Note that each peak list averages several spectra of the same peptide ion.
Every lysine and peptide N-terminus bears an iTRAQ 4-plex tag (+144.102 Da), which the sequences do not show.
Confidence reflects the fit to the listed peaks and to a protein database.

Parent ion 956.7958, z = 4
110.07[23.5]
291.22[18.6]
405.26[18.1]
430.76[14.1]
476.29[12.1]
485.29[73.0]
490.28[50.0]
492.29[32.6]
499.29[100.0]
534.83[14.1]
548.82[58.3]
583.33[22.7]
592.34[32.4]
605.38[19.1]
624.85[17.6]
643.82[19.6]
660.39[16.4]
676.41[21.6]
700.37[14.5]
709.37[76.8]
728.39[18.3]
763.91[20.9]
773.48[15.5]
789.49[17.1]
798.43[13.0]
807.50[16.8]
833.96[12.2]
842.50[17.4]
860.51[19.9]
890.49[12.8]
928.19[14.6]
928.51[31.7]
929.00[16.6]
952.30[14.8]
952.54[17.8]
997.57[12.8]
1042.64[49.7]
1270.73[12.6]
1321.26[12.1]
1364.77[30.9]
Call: KNEISHVSTGGGASLELLEGKELPGVLALSNK - near certain, 99%
PTMs: only the fixed ones
Formula: C157[13C]12H287N43[15N]4O52
Calculated mass: 3823.1542 Da
Cleavages seen: 17 of 31
From protein: Phosphoglycerate kinase (PGK, P27362)
Residues whose order the peaks leave open: K1-E3, T9-G12, S14-E19, G20-E22, P24-V26
Interpreted peaks:
H immonium	110.07
y1	291.22
y2	405.26
b5++	430.76
b6-H2O++	490.28
y3	492.29
b6++	499.29
b7++	548.82
b8-H2O++	583.33
b8++	592.34
y4	605.38
b3	660.39
y5	676.41
b12++	728.39
b13++	763.91
b4	773.48
y6	789.49
b14-H2O++	798.43
y13++	807.50
b5-H2O	842.50
b5	860.51
b22+++	890.49
b23+++	928.19
b23+++ isotope	928.51
parent-H2O++++	952.30
parent-NH3++++	952.54
b6	997.57
y9	1042.64
y24++	1321.26
y25++	1364.77

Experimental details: The sample originates from Plasmodium falciparum. For these spectra the fragmentation method was HCD.